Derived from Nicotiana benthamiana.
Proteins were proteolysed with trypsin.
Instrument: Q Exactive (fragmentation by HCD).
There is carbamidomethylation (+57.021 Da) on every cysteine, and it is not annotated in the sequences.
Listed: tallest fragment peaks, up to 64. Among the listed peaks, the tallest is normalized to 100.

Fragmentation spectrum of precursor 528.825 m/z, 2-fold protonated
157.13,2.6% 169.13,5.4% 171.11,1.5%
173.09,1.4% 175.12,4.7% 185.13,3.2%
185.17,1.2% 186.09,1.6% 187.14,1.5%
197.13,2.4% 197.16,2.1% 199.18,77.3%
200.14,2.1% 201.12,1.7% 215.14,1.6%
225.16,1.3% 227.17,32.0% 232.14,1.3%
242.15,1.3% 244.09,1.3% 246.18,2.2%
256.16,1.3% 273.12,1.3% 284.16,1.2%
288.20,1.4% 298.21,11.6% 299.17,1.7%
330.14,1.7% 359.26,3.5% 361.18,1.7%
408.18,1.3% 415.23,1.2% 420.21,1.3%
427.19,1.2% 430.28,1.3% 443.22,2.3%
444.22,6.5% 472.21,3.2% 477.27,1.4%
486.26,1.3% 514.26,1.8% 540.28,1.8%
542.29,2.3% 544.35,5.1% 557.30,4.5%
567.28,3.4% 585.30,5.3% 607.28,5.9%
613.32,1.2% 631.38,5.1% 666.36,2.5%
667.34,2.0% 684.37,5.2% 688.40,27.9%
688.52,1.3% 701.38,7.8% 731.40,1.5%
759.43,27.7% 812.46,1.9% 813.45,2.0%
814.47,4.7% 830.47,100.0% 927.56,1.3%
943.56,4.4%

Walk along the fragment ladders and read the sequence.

Neutral mass 1055.635 Da (precursor m/z 528.825, 2+).

y-ion series, C-terminus onward, starting at 19.018 (water plus a proton):
y2 246.18: +227.16 = a gap (could be K + V, in either order)
y3 359.26: +113.08 = L/I
y5 544.35: +185.09 = a gap (could be A + N, or G + Q, in either order)
y6 631.38: +87.03 = S
y7 688.40: +57.02 = G
y8 759.43: +71.03 = A
y9 830.47: +71.04 = A
y10 943.56: +113.09 = L/I
Subtracting the last y ion from MH+: 113.08 = L/I

For the b series, read from the N-terminus and start from a proton (1.007):
b2 227.17: +226.16 = perhaps L/I + L/I
b3 298.21: +71.04 = A

Together the steps give LLAAGS[185.09 Da]L[227.16 Da], with each open stretch written as its mass. Any L could be I.

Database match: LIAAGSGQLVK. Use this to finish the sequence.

- GQ: calculated 185.080, observed 185.09
- VK: calculated 227.163, observed 227.16
The peptide's calculated mass is 1055.634 Da.

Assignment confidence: 0.99
Fragment matches: 157.13 = int IA-CO, 185.13 = int IA, 186.09 = int GQ, 199.18 = a_2, 227.17 = b_2, 242.15 = int QL, 246.18 = y_2, 256.16 = int IAA, 273.12 = int SGQ, 298.21 = b_3, 299.17 = int GQL, 330.14 = int GSGQ, 359.26 = y_3, 544.35 = y_5, 631.38 = y_6, 688.40 = y_7, 759.43 = y_8, 812.46 = y_9-H2O, 813.45 = y_9-NH3, 830.47 = y_9, 943.56 = y_10